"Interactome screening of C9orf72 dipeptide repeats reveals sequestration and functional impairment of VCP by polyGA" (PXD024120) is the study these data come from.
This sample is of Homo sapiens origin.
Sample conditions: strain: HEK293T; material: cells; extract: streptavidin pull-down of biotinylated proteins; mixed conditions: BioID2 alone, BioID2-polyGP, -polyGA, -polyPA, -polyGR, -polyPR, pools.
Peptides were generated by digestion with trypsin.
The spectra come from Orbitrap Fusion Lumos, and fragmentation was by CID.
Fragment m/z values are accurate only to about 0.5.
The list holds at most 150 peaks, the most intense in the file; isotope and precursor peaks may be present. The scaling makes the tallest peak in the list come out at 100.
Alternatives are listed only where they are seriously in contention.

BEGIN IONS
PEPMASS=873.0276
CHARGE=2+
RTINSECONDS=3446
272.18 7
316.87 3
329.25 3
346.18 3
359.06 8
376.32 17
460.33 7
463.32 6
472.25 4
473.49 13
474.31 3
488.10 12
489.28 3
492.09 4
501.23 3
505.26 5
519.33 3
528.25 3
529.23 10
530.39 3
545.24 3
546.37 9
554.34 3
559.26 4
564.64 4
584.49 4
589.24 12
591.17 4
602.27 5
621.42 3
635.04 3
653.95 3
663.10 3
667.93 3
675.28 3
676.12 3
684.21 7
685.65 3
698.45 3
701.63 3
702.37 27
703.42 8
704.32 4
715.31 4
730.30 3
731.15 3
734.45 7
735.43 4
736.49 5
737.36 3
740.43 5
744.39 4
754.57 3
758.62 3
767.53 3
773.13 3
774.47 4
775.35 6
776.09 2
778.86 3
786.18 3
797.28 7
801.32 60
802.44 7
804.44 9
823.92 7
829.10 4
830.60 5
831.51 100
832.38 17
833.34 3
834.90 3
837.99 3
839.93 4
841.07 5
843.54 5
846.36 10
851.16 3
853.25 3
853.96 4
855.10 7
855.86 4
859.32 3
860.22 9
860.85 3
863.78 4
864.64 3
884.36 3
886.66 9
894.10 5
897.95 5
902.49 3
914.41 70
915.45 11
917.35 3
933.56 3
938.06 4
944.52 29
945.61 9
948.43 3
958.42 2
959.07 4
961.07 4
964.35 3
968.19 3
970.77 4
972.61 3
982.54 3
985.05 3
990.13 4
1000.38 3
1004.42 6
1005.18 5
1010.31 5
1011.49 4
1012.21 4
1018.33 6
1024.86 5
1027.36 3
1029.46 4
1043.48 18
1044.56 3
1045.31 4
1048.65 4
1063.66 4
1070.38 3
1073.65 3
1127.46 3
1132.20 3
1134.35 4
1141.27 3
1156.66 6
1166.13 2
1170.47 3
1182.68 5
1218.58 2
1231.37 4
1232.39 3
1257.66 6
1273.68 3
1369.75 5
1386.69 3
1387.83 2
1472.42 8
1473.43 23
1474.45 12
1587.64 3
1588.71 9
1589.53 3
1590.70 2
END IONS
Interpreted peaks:
831.51 y6
914.41 b6
801.32 b5
944.52 y7
702.37 b4
1043.48 y8
376.32 y1
832.38 y6+i
589.24 b3
488.10 b2
915.45 b6+i
529.23 y3-NH3
945.61 y7+i
546.37 y3
703.42 b4+i
359.06 b1
734.45 y5
684.21 b4-H2O
802.44 b5+i
1257.66 y10
1156.66 y9
735.43 y5+i
530.39 y3-NH3+i
1044.56 y8+i
1386.69 y11
1387.83 y11+i
Peptide matches: {"[+229.1629]-EETLVIPSTGIK[+229.1629]": 0.99}
Modifications: a TMT 6/10/11-plex tag on the N-terminus and a TMT 6/10/11-plex tag on K12
Precursor mass error: +1.1 ppm
Intensity explained: 47%
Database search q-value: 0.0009
Protein match: Protein LTV1 homolog (LTV1, Q96GA3)
Organism: Homo sapiens
Order taken from the database: S8-T9, G10-I11